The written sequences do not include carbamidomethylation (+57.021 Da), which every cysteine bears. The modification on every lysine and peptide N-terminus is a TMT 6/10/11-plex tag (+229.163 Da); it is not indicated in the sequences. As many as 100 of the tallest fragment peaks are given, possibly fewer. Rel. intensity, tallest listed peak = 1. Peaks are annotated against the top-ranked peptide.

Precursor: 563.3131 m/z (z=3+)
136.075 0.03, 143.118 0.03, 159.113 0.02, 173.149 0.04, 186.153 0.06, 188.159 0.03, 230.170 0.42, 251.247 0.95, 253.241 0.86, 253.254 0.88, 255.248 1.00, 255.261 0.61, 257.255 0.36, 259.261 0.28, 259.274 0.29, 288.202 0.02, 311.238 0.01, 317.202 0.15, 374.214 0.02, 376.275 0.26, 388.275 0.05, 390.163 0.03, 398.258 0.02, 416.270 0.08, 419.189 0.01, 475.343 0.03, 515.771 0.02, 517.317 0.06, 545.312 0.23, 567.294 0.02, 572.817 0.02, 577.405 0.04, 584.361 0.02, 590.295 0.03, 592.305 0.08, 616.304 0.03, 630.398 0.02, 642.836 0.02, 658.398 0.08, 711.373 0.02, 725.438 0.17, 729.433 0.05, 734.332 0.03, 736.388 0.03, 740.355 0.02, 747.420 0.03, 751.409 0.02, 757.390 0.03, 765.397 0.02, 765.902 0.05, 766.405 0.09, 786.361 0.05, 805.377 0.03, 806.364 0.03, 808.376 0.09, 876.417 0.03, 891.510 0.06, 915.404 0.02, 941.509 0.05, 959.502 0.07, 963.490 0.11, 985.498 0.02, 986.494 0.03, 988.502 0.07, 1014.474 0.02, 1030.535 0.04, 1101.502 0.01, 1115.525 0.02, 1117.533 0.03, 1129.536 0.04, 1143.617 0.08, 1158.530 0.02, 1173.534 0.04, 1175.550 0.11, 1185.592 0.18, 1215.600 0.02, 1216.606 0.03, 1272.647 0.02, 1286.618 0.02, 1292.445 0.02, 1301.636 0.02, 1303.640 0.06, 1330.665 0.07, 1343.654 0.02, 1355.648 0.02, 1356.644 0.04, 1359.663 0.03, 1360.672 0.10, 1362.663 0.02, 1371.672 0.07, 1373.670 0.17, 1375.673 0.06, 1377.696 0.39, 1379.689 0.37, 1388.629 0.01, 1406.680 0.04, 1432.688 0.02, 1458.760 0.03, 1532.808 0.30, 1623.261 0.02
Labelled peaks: no ion series assigned
Best hit: no peptide assigned

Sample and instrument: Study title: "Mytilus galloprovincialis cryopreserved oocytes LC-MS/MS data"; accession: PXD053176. The sample material stems from Mytilus galloprovincialis. The sample: material: oocytes; multiplexed conditions: seawater control, DMSO 1.5 M, ethylene glycol 1.5 M, each cryoprotectant with flash freezing or monitored slow freezing; fraction: 3. Digested with trypsin. Measurements were performed with LTQ Orbitrap Elite as the instrument.